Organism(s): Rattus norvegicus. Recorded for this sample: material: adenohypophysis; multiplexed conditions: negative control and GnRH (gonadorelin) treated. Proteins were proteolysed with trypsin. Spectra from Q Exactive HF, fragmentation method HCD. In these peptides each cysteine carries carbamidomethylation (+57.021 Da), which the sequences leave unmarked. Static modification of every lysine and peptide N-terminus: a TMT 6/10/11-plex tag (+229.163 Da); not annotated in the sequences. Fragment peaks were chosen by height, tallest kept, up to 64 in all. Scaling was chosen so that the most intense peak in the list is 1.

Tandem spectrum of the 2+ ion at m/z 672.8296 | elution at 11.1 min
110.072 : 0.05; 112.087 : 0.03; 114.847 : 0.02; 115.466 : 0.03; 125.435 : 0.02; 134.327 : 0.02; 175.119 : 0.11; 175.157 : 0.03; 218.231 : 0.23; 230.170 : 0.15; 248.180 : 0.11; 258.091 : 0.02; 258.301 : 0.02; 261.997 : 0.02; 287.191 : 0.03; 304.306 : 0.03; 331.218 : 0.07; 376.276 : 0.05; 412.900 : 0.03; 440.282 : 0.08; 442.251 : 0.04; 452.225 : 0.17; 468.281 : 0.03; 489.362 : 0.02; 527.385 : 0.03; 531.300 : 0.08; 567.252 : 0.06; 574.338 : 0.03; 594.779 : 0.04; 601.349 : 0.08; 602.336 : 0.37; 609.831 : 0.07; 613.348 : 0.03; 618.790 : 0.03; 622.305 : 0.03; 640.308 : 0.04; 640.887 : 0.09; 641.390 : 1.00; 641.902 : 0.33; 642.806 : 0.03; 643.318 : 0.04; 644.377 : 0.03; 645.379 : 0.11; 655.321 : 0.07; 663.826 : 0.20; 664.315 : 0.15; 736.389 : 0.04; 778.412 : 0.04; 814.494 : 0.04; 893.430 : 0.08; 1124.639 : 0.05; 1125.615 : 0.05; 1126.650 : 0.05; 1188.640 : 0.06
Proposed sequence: GYGDRDGYGR
Probability: 98%
Modified residues: only the fixed ones | Calculated mass: 1343.6421 Da | Error: +1.9 ppm | Explained intensity: 22% | Residues whose order the peaks leave open: Y2-D4, G7-G9
Fragment assignments:
y1	175.119
y4	452.225
y5	567.252
b1	287.191
b4	622.305
b5	778.412
b6	893.430
precursor-18^2	663.826
precursor-17^2	664.315
immonium R-17	112.087
tag ion	230.170